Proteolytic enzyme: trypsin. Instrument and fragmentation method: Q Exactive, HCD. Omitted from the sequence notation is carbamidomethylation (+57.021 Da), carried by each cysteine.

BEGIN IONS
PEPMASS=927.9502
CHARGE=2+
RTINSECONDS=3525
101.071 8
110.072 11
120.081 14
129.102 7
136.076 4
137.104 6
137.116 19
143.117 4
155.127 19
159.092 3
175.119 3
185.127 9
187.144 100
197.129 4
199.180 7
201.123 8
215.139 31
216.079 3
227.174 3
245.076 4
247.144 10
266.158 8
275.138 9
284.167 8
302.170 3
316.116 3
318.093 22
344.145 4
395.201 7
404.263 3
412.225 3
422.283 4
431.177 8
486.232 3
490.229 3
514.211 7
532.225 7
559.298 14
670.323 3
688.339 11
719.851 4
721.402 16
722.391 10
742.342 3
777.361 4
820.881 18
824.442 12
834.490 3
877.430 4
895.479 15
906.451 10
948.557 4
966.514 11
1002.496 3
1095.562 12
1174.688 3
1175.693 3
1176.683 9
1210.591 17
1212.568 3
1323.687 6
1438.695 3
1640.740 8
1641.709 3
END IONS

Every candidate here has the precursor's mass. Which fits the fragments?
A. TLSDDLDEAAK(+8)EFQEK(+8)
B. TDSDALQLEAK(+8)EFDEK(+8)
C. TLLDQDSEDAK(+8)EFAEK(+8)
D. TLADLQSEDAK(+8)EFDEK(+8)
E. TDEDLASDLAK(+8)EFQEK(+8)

A
The b and y ion matches total 20 for A, 3 for B, 6 for C, 6 for D and 8 for E.

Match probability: 99%
Assignments: [(187.144, "a2+"), (215.139, "b2+"), (318.093, "int SDD"), (155.127, "y1+"), (137.116, "y1-H2O+"), (820.881, "y14++"), (1210.591, "y10+"), (895.479, "y7+"), (120.081, "imm(F)"), (559.298, "y4+"), (1095.562, "y9+"), (824.442, "y6+"), (966.514, "y8+"), (688.339, "y5+"), (266.158, "y2-H2O+"), (1640.740, "y14+"), (201.123, "int LS"), (284.167, "y2+"), (101.071, "imm(Q)"), (431.177, "int LSDD"), (532.225, "b5+"), (514.211, "b5-H2O+"), (395.201, "y3-NH3+"), (1323.687, "y11+"), (344.145, "int DDL"), (777.361, "y13++"), (197.129, "b2-H2O+"), (245.076, "int DE"), (719.851, "y12++"), (877.430, "y15++"), (1438.695, "y12+"), (316.116, "int DEA"), (412.225, "y3+"), (302.170, "b3+"), (670.323, "y5-H2O+")]